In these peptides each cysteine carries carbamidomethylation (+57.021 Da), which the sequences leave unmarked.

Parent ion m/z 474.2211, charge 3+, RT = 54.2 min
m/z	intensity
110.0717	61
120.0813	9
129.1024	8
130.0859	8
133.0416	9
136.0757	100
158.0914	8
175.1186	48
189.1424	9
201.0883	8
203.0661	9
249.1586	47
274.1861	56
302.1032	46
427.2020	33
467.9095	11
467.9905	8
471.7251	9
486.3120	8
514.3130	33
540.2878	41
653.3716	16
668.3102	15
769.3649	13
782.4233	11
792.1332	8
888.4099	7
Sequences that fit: {"LYSDCEILHDR": "99%"}
Modified residues: only the fixed ones
Monoisotopic mass: 1419.6453 Da
Mass error: -2.7 ppm
Cleavages seen: 5 of 10
Measured neutral mass: 1419.641 Da
Order taken from the database: L1-D4, C5-E6, H9-D10
Peaks accounted for:
y1+: 175.1186
y3+: 427.2020
y4+: 540.2878
y5+: 653.3716
y7++: 471.7251
y1-NH3+: 158.0914
a2+: 249.1586
int SD: 203.0661
immonium H: 110.0717
immonium C(cam): 133.0416
immonium Y: 136.0757

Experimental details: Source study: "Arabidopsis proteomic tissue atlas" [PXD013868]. The sample derives from Arabidopsis thaliana. Digested with trypsin. MS2 spectra: HCD, acquired on Q Exactive HF.